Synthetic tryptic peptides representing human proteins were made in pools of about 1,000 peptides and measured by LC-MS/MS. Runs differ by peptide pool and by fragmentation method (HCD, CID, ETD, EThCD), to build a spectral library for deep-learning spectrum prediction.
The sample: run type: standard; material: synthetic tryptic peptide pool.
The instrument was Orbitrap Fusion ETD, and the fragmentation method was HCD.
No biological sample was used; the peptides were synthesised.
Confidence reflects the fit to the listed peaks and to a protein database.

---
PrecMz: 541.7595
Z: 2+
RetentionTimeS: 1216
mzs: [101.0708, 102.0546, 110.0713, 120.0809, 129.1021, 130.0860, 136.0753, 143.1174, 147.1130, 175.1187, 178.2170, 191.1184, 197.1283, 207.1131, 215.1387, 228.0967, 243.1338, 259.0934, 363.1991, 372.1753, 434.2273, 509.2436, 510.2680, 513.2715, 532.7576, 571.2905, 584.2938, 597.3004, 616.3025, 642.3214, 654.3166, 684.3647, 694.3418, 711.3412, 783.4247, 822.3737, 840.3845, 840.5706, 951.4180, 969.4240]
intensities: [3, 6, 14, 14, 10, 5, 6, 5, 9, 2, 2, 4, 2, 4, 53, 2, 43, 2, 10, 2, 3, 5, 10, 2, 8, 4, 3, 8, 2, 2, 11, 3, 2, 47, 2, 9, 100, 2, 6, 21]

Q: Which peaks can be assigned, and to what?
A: 102.0546 is imm. E, 120.0809 is imm. F, 175.1187 is y1, 215.1387 is a2, 243.1338 is b2, 259.0934 is int EE, 363.1991 is y3, 372.1753 is b3, 510.2680 is y4, 532.7576 is precursor-H2O²⁺, 597.3004 is y5, 654.3166 is y6, 711.3412 is y7, 822.3737 is y8-H2O, 840.3845 is y8, 951.4180 is y9-H2O, 969.4240 is y9

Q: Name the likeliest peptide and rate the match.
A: {"LEEGGSFSTR": "99%"}

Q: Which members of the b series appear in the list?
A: b2 and b3.

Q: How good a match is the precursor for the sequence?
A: The expected m/z is 541.7593, making the error +0.4 ppm.

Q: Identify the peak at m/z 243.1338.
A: The peak at m/z 243.1338 comes from b2, that is, the first 2 residues (LE), charge 1+.

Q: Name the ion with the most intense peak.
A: Assignment for m/z 840.3845: y8, i.e. the last 8 residues (EGGSFSTR), charge 1+.